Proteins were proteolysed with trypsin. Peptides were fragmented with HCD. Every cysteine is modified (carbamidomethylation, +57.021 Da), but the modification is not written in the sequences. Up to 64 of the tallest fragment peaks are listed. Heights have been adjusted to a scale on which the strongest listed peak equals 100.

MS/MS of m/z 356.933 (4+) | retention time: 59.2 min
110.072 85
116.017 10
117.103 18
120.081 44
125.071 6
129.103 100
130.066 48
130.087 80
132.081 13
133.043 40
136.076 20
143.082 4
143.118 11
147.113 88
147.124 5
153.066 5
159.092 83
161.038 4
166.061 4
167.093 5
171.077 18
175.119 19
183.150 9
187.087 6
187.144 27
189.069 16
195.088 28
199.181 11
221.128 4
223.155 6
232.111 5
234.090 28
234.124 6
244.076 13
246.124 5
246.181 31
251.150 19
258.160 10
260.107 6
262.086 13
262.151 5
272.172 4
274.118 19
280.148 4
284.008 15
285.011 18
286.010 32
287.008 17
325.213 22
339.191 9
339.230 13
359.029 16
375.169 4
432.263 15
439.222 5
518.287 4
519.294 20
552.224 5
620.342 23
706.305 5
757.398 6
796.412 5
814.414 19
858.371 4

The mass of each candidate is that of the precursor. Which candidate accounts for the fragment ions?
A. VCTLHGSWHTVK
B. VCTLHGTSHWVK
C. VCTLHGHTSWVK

C, peptide VCTLHGHTSWVK. Totals of matched b and y ions: 5 for A, 6 for B and 8 for C.

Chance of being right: 0.99
Explained peaks: 110.072 is Imm-H, 129.103 is y1-18, 130.087 is y1-17, 133.043 is Imm-C(cam), 147.113 is y1, 159.092 is Imm-W, 232.111 is a2, 246.181 is y2, 260.107 is b2, 375.169 is int. CTL, 432.263 is y3, 519.294 is y4, 620.342 is y5, 757.398 is y6, 796.412 is y7-18, 814.414 is y7